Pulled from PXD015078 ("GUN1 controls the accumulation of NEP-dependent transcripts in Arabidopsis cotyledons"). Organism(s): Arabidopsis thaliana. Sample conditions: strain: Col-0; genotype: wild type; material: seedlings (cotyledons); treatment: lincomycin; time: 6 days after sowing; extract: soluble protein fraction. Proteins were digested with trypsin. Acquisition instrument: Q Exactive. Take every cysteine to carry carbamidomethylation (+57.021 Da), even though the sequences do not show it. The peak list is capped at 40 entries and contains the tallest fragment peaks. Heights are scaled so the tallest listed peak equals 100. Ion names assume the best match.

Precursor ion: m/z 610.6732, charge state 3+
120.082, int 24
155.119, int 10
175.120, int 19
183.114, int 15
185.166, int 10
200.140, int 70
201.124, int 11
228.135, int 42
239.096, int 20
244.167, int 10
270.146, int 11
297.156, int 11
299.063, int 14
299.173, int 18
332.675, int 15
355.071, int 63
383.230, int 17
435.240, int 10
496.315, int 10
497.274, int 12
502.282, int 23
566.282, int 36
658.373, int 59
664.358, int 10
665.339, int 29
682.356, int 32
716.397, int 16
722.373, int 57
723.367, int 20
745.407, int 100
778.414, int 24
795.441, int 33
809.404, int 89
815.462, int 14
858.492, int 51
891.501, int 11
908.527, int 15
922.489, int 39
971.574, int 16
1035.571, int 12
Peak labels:
| m/z | ion |
|---|---|
| 175.120 | y1 |
| 183.114 | internal LS-H2O |
| 200.140 | a2 |
| 201.124 | internal LS |
| 228.135 | b2 |
| 270.146 | internal PTA |
| 299.173 | b3 |
| 383.230 | internal PTAL |
| 435.240 | y3 |
| 496.315 | internal PTALL |
| 502.282 | y4-CH4SO |
| 566.282 | y4 |
| 658.373 | y6-CH4SO |
| 682.356 | b7 |
| 722.373 | y6 |
| 745.407 | y7-CH4SO |
| 778.414 | b8-NH3 |
| 795.441 | b8 |
| 809.404 | y7 |
| 858.492 | y16 2+ |
| 891.501 | b9-NH3 |
| 908.527 | b9 |
| 922.489 | y8 |
| 971.574 | y9-CH4SO |
| 1035.571 | y9 |
Peptide call: NLANPTALLLSGVMM(+15.99)LR
Chance of being right: 0.90
Also possible: NLANPTALLLSGVM(+15.99)MLR (prob. 0.05)
PTMs: oxidation on M15; Precursor mass error: +4.1 ppm; Share of listed intensity explained: 75%; Order not fixed by the main ion series: N4-A7, G12-V13, M15-L16